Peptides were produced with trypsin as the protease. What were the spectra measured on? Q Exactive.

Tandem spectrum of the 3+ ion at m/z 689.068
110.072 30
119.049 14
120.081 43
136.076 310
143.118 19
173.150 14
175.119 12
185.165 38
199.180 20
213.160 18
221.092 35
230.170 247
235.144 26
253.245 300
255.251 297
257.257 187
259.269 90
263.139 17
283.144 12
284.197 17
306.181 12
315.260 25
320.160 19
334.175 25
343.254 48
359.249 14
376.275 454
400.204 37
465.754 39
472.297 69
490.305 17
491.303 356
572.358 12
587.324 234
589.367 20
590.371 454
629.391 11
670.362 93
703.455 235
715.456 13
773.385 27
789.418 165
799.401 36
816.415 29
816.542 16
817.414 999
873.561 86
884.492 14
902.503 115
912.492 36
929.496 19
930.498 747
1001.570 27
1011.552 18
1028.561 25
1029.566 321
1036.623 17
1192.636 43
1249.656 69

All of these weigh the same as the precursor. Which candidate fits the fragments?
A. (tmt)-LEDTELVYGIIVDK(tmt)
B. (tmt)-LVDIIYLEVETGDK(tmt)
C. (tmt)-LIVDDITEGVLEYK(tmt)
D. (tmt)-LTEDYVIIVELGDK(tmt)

Candidate A, (tmt)-LEDTELVYGIIVDK(tmt).

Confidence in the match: almost certain, 99%
What each peak is: y1 = 376.275; y2 = 491.303; y3 = 590.371; y4 = 703.455; y5 = 816.542; y6 = 873.561; y7 = 1036.623; b1 = 343.254; b2 = 472.297; b3 = 587.324; b5 = 817.414; b6 = 930.498; b7 = 1029.566; b8 = 1192.636; b9 = 1249.656; y1-NH3 = 359.249; y3-H2O = 572.358; b4-H2O = 670.362; b5-H2O = 799.401; b6-H2O = 912.492; b7-H2O = 1011.552; a1 = 315.260; a5 = 789.418; a6 = 902.503; a7 = 1001.570; internal-LV-CO = 185.165; internal-LV = 213.160; internal-YG = 221.092; internal-VY-CO = 235.144; internal-VY = 263.139; internal-GII = 284.197; internal-VYG = 320.160; internal-YGI = 334.175; imm(Y) = 136.076; whole tag = 230.170